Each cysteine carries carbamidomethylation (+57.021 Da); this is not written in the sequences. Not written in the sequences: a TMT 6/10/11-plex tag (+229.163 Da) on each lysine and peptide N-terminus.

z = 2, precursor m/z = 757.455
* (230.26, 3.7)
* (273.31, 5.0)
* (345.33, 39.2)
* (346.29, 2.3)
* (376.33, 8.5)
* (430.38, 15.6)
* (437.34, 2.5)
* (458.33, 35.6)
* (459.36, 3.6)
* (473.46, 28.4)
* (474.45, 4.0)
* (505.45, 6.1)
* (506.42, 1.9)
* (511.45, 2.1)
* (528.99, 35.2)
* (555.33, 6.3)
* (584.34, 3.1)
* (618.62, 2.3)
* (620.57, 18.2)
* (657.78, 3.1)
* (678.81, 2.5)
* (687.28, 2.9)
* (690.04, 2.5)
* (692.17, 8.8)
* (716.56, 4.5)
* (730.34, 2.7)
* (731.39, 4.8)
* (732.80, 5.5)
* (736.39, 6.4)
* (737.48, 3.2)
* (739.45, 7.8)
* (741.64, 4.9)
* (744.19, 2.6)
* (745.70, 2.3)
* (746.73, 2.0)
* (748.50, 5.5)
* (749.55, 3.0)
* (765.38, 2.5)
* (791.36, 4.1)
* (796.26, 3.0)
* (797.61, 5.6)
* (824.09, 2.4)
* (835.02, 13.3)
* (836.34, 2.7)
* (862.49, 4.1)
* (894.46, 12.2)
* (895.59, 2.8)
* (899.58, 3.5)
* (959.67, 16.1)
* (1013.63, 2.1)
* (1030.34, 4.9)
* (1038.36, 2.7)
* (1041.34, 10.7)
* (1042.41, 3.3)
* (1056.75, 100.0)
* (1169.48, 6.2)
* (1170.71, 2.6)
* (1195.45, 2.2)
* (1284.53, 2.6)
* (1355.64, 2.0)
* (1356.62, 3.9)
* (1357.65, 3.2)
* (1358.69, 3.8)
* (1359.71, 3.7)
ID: DIPPLEFPK [0.99]
Modified residues: only the fixed ones | Elemental formula: C67[13C]8H118N12[15N]2O18 | Theoretical neutral mass: 1512.8958 Da | Explained intensity: 67% | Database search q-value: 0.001 | Source protein: Nucleosome-remodeling factor subunit BPTF (BPTF, Q12830) | Organism: Homo sapiens | Observed mass: 1512.895 Da | Residues whose order the peaks leave open: none
Fragment ions: 345.33 (b1), 376.33 (y1), 430.38 (a2), 458.33 (b2), 459.36 (b2 13C), 473.46 (y2), 474.45 (y2 13C), 528.99 (y7²⁺), 555.33 (b3), 620.57 (y3), 731.39 (y4-H2O), 765.38 (b5), 862.49 (y5), 894.46 (b6), 895.59 (b6 13C), 959.67 (y6), 1013.63 (a7), 1041.34 (b7), 1042.41 (b7 13C), 1056.75 (y7)

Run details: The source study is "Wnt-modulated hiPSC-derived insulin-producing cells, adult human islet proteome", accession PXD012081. Sample origin: Homo sapiens. Recorded for this sample: run type: fraction series; material: hiPSC-derived pancreatic endocrine cells and adult pancreatic islets (mixed in TMT pool); extract: basic pH reversed-phase peptide fraction. enzyme=trypsin. Instrument = Orbitrap Fusion; fragmentation = CID. Fragment tolerance: 0.5 m/z.